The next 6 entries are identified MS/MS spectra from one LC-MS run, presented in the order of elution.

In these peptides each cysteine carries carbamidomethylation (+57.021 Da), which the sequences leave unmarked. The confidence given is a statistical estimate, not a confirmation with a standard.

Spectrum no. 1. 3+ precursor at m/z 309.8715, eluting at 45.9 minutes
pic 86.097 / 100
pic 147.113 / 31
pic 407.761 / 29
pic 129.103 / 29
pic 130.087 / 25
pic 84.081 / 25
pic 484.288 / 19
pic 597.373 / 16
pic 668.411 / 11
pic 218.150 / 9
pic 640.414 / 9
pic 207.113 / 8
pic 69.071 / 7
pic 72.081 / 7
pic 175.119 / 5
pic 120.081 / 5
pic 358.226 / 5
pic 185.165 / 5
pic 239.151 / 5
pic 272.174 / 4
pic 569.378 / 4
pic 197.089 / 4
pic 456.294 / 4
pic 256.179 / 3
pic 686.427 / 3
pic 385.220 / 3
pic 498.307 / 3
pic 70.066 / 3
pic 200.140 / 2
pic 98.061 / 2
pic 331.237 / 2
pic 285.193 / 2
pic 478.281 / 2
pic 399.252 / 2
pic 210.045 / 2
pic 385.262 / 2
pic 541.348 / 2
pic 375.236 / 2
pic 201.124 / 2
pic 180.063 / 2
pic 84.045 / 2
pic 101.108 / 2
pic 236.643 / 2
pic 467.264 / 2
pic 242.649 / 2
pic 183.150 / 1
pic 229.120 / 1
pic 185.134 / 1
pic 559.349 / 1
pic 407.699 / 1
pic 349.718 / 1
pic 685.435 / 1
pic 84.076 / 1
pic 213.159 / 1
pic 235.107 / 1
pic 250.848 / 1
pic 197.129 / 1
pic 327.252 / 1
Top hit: IVRVELAK (prob. 99%)
Molecular formula: C42H78N12O11
Bonds covered: 6 of 7
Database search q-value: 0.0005
Protein's organism: Caenorhabditis elegans
Order not shown by the fragments: V4-E5
Fragment matches: 147.113 (y(1)+) | 218.150 (y(2)+) | 331.237 (y(3)+) | 559.349 (y(5)+) | 358.226 (y(6)++) | 407.761 (y(7)++) | 213.159 (b(2)+) | 185.134 (b(3)++) | 597.373 (b(5)+) | 129.103 (y(1)-H2O+) | 130.087 (y(1)-NH3+) | 200.140 (y(2)-H2O+) | 201.124 (y(2)-NH3+) | 349.718 (y(6)-NH3++) | 399.252 (y(7)-NH3++) | 185.165 (a(2)+) | 569.378 (a(5)+) | 229.120 (internal VE) | 256.179 (internal VR) | 385.220 (internal RVE) | 484.288 (internal VRVE) | 498.307 (internal RVEL) | 72.081 (immonium V) | 84.045 (immonium E-H2O) | 84.081 (immonium K-NH3) | 86.097 (immonium L/I) | 101.108 (immonium K)

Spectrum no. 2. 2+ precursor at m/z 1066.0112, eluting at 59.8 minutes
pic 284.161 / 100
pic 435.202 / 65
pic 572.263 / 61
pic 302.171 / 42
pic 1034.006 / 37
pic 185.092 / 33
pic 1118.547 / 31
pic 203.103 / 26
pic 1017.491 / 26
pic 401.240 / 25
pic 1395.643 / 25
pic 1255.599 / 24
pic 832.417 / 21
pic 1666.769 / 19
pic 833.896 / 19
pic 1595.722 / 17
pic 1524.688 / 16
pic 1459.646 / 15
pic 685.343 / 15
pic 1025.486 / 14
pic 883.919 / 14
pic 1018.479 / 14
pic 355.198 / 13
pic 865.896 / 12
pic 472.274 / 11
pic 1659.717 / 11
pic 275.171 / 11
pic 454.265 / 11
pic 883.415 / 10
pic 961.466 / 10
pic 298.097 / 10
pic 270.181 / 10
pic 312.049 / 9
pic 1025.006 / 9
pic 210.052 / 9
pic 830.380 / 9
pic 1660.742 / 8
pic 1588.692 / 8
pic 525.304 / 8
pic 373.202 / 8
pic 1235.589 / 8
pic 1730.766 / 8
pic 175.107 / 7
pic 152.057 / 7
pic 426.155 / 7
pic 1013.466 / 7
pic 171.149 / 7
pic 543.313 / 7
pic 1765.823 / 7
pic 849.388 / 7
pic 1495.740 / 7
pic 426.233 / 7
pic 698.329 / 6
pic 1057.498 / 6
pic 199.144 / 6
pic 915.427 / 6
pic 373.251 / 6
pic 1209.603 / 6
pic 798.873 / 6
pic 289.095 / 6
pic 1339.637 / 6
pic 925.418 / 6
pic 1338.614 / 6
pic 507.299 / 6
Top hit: TTVVAAEGM[Oxidation]HTGQFIHCGAK (prob. 99%)
Molecular formula: C90H143N27O29S2
Bonds covered: 14 of 19
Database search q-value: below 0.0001
Protein's organism: Caenorhabditis elegans
Order not shown by the fragments: G8-M9, G12-Q13, G18-K20
Fragment matches: 275.171 (y(3)+) | 435.202 (y(4)+) | 572.263 (y(5)+) | 685.343 (y(6)+) | 832.417 (y(7)+) | 1017.491 (y(9)+) | 1118.547 (y(10)+) | 1255.599 (y(11)+) | 1459.646 (y(13)+) | 1588.692 (y(14)+) | 1659.717 (y(15)+) | 830.380 (y(15)++) | 1730.766 (y(16)+) | 865.896 (y(16)++) | 915.427 (y(17)++) | 203.103 (b(2)+) | 302.171 (b(3)+) | 401.240 (b(4)+) | 472.274 (b(5)+) | 543.313 (b(6)+) | 1013.466 (b(10)+) | 1666.769 (y(16)-CH4SO+) | 185.092 (b(2)-H2O+) | 284.161 (b(3)-H2O+) | 454.265 (b(5)-H2O+) | 525.304 (b(6)-H2O+) | 175.107 (a(2)+) | 1034.006 (p-CH4SO++) | 1057.498 (p-NH3++) | 171.149 (internal VV-CO) | 199.144 (internal VV) | 270.181 (internal VVA) | 289.095 (internal CGA) | 298.097 (internal HC) | 426.155 (internal HCGA)

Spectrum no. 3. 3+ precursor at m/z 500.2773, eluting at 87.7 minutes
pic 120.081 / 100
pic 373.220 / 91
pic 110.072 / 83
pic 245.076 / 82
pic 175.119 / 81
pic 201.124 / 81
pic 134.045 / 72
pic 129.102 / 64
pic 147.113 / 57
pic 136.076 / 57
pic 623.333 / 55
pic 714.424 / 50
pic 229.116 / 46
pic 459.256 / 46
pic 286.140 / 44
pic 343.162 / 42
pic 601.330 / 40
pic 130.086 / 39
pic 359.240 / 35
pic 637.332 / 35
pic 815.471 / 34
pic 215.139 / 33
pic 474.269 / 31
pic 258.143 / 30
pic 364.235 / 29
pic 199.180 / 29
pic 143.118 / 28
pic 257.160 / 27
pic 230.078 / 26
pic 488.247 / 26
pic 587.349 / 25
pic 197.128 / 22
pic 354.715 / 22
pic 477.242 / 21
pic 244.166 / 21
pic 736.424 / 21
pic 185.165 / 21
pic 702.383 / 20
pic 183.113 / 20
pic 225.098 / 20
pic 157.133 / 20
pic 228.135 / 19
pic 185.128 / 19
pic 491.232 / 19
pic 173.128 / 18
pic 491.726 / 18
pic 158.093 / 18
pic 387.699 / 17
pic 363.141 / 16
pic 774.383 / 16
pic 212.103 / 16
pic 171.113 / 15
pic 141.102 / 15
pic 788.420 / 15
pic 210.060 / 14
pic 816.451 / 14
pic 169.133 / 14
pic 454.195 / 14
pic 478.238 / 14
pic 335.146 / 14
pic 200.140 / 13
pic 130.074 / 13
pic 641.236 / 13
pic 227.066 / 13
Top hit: VELNDILDKPSQK (prob. 99%)
Molecular formula: C65H111N17O23
Bonds covered: 6 of 12
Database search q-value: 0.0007
Protein's organism: Caenorhabditis elegans
Order not shown by the fragments: V1-E2, L3-I6, P10-Q12
Fragment matches: 147.113 (y(1)+) | 459.256 (y(4)+) | 587.349 (y(5)+) | 702.383 (y(6)+) | 815.471 (y(7)+) | 229.116 (b(2)+) | 129.102 (y(1)-H2O+) | 130.086 (y(1)-NH3+) | 257.160 (y(2)-H2O+) | 258.143 (y(2)-NH3+) | 201.124 (a(2)+)

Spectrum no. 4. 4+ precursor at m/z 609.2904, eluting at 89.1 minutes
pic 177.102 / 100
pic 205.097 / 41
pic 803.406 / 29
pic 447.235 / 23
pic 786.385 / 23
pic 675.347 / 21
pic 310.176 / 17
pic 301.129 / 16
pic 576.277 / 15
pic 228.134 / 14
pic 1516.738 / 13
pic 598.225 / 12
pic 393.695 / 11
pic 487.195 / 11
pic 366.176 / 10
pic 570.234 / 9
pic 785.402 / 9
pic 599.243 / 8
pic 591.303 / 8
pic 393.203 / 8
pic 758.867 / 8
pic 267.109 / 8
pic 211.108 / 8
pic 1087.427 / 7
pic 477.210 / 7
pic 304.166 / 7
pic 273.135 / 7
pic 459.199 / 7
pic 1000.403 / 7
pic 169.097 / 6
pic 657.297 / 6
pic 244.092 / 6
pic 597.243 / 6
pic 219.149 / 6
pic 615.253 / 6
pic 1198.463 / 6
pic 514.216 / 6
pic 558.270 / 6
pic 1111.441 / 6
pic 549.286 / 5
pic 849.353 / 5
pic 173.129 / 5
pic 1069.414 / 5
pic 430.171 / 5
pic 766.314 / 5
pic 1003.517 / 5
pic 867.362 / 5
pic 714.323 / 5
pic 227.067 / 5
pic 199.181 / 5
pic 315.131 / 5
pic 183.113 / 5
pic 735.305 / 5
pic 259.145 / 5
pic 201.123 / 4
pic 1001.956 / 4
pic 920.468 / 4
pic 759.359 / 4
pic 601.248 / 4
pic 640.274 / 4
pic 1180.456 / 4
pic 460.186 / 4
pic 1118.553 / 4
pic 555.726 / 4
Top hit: GFVQDAYHPATEDSIQVEHYK (prob. 99%)
Molecular formula: C109H156N28O36
Bonds covered: 11 of 20
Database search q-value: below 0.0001
Protein's organism: Caenorhabditis elegans
Order not shown by the fragments: G1-F2, D5-H8, P9-E12, S14-I15, Y20-K21
Fragment matches: 310.176 (y(2)+) | 447.235 (y(3)+) | 576.277 (y(4)+) | 675.347 (y(5)+) | 803.406 (y(6)+) | 1003.517 (y(8)+) | 1118.553 (y(9)+) | 1516.738 (y(13)+) | 758.867 (y(13)++) | 1001.956 (y(17)++) | 205.097 (b(2)+) | 304.166 (b(3)+) | 558.270 (y(4)-H2O+) | 786.385 (y(6)-NH3+) | 393.203 (y(6)-H2O++) | 393.695 (y(6)-NH3++) | 177.102 (a(2)+) | 169.097 (internal PA) | 173.129 (internal SI-CO) | 183.113 (internal SI-H2O) | 201.123 (internal SI) | 228.134 (internal VQ) | 244.092 (internal QD) | 267.109 (internal EH) | 273.135 (internal YH-CO) | 301.129 (internal YH) | 315.131 (internal QDA) | 366.176 (internal VEH) | 430.171 (internal EHY) | 487.195 (internal DAYH) | 514.216 (internal PATED) | 601.248 (internal PATEDS)

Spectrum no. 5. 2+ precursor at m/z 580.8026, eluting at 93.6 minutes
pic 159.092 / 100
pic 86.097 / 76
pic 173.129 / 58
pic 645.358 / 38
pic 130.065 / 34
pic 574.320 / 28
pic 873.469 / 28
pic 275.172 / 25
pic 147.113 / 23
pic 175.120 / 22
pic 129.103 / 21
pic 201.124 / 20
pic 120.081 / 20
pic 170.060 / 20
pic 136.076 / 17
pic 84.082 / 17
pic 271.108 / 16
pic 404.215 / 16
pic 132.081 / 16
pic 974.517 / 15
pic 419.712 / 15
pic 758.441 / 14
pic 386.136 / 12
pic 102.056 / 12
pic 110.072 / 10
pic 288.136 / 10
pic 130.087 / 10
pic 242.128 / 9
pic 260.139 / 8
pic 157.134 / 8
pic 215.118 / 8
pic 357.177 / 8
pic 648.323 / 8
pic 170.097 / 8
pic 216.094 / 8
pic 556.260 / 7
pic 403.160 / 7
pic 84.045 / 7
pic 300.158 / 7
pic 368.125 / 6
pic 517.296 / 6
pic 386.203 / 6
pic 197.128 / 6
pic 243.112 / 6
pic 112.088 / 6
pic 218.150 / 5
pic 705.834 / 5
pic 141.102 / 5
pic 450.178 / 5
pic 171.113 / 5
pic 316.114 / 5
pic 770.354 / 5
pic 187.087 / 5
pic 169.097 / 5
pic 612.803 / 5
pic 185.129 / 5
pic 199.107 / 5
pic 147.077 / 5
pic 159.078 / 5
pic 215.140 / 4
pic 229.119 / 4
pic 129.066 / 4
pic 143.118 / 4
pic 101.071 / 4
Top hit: WTDIAGLEGAK (prob. 99%)
Molecular formula: C52H81N13O17
Bonds covered: 10 of 10
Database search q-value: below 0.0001
Protein's organism: Caenorhabditis elegans
Order not shown by the fragments: none
Fragment matches: 147.113 (y(1)+) | 218.150 (y(2)+) | 275.172 (y(3)+) | 404.215 (y(4)+) | 517.296 (y(5)+) | 574.320 (y(6)+) | 645.358 (y(7)+) | 758.441 (y(8)+) | 873.469 (y(9)+) | 974.517 (y(10)+) | 288.136 (b(2)+) | 403.160 (b(3)+) | 129.103 (y(1)-H2O+) | 130.087 (y(1)-NH3+) | 201.124 (y(2)-NH3+) | 386.203 (y(4)-H2O+) | 260.139 (a(2)+) | 101.071 (internal AG-CO) | 129.066 (internal AG) | 143.118 (internal GL-CO) | 157.134 (internal IA-CO) | 171.113 (internal GL) | 185.129 (internal IA) | 229.119 (internal DI) | 300.158 (internal DIA) | 357.177 (internal DIAG) | 84.045 (immonium E-H2O) | 84.082 (immonium K-NH3) | 86.097 (immonium L/I) | 102.056 (immonium E) | 159.092 (immonium W)

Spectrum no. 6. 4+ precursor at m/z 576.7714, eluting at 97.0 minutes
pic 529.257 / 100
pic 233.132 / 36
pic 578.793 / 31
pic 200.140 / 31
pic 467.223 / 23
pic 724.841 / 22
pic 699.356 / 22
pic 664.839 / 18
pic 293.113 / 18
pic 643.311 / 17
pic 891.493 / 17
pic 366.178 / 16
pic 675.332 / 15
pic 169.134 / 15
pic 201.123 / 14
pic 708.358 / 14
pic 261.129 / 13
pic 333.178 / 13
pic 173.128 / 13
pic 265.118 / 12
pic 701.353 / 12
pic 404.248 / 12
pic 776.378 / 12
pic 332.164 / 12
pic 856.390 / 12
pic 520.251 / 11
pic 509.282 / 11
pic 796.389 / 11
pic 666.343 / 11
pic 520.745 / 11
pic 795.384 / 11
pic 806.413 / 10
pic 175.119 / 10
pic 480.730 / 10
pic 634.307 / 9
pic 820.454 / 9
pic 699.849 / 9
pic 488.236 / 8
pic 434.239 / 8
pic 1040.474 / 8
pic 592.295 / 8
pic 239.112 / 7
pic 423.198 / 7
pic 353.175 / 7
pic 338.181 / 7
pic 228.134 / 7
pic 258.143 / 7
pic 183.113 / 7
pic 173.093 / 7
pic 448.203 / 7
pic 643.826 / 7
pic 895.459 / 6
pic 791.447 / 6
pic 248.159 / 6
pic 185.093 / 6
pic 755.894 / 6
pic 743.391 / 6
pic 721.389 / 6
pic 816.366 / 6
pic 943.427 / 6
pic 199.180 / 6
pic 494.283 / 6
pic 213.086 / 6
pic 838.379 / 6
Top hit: DIHTPYEYEVPSTYDRYR (prob. 99%)
Molecular formula: C104H146N26O34
Bonds covered: 10 of 17
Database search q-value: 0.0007
Protein's organism: Caenorhabditis elegans
Order not shown by the fragments: D1-H3, P5-E7, S12-D15
Fragment matches: 175.119 (y(1)+) | 338.181 (y(2)+) | 494.283 (y(3)+) | 480.730 (y(7)++) | 529.257 (y(8)++) | 353.175 (y(8)+++) | 578.793 (y(9)++) | 643.311 (y(10)++) | 724.841 (y(11)++) | 366.178 (b(3)+) | 467.223 (b(4)+) | 856.390 (b(7)+) | 943.427 (y(7)-NH3+) | 1040.474 (y(8)-NH3+) | 520.251 (y(8)-H2O++) | 520.745 (y(8)-NH3++) | 634.307 (y(10)-H2O++) | 838.379 (b(7)-H2O+) | 201.123 (a(2)+) | 185.093 (internal PS) | 239.112 (internal HT) | 265.118 (internal TY) | 293.113 (internal YE)

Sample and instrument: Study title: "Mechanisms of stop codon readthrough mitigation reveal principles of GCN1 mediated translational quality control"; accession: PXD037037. The study covers Caenorhabditis elegans and Homo sapiens. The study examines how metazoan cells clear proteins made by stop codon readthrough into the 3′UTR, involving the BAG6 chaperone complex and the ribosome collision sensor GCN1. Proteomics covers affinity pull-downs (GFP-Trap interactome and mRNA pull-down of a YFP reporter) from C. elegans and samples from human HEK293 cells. Proteins were subjected to digestion with trypsin. MS/MS on Q Exactive HF, fragmentation by HCD.